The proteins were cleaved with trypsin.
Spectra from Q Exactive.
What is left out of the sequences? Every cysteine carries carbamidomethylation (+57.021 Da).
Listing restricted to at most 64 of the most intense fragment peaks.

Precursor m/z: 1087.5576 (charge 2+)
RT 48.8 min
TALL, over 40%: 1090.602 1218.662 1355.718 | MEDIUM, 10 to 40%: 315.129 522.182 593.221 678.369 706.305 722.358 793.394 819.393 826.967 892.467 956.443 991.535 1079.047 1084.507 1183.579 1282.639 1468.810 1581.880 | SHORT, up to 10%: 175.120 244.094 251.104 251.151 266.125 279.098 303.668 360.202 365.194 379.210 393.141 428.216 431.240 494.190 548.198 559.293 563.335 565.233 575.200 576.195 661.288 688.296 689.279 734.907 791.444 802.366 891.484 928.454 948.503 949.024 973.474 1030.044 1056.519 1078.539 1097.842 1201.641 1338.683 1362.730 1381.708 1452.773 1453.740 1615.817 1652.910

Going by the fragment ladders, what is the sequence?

Neutral precursor mass: 2173.101 Da, from m/z 1087.5576 at charge 2+.

In the y series, reading runs from the C-terminus and begins at water plus a proton (19.018):
y1 175.120: +156.102 = R
y3 360.202: +185.082 = possibly A + N, or G + Q (order not shown)
y4 431.240: +71.038 = A
y5 559.293: +128.053 = Q
y6 722.358: +163.065 = Y
y7 793.394: +71.036 = A
y8 892.467: +99.073 = V
y9 991.535: +99.068 = V
y10 1090.602: +99.067 = V
y11 1218.662: +128.060 = Q
y12 1355.718: +137.056 = H
y13 1468.810: +113.092 = L/I
y14 1581.880: +113.070 = L/I
y15 1652.910: +71.030 = A
From: last y ion; to: whole peptide (MH+); difference: 521.20 = an open gap

Start at 1.007 (a proton) and follow the b series from the N-terminus:
b2 279.098: +278.091 = possibly D + Y, or F + M, or M + M(+15.99) (order not shown)
b3 393.141: +114.043 = N
b4 522.182: +129.041 = E
b5 593.221: +71.039 = A
b6 706.305: +113.084 = L/I
b7 819.393: +113.088 = L/I
b8 956.443: +137.050 = H
b9 1084.507: +128.064 = Q
b10 1183.579: +99.072 = V
b11 1282.639: +99.060 = V
b12 1381.708: +99.069 = V
b14 1615.817: +234.109 = possibly A + Y, or F + S, or H + P (order not shown)

From these steps alone: <gap 278.091>NEALLHQVVVAYQA<gap 185.082>R. Mass does not tell L from I, so L stands for either.

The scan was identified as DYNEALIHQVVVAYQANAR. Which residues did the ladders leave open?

278.091 = DY (calculated 278.090)
185.082 = NA (calculated 185.080)
Peptide mass: 2173.092 Da (calculated).

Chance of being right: 99%
Assigned peaks:
m/z 175.12: y1
m/z 360.20: y3
m/z 431.24: y4
m/z 559.29: y5
m/z 722.36: y6
m/z 793.39: y7
m/z 892.47: y8
m/z 991.54: y9
m/z 1090.60: y10
m/z 1218.66: y11
m/z 1355.72: y12
m/z 678.37: y12++
m/z 1468.81: y13
m/z 734.91: y13++
m/z 1581.88: y14
m/z 791.44: y14++
m/z 1652.91: y15
m/z 826.97: y15++
m/z 891.48: y16++
m/z 948.50: y17++
m/z 1030.04: y18++
m/z 279.10: b2
m/z 393.14: b3
m/z 522.18: b4
m/z 593.22: b5
m/z 706.31: b6
m/z 819.39: b7
m/z 956.44: b8
m/z 1084.51: b9
m/z 1183.58: b10
m/z 1282.64: b11
m/z 1381.71: b12
m/z 1452.77: b13
m/z 1615.82: b14
m/z 1201.64: y11-NH3
m/z 1338.68: y12-NH3
m/z 575.20: b5-H2O
m/z 576.20: b5-NH3
m/z 688.30: b6-H2O
m/z 689.28: b6-NH3
m/z 802.37: b7-NH3
m/z 251.10: a2
m/z 494.19: a4
m/z 928.45: a8
m/z 1056.52: a9
m/z 1078.54: precursor-H2O++
m/z 1079.05: precursor-NH3++
m/z 244.09: int NE
m/z 251.15: int IH
m/z 266.13: int HQ
m/z 315.13: int NEA
m/z 365.19: int HQV
m/z 379.21: int IHQ
m/z 428.22: int NEAL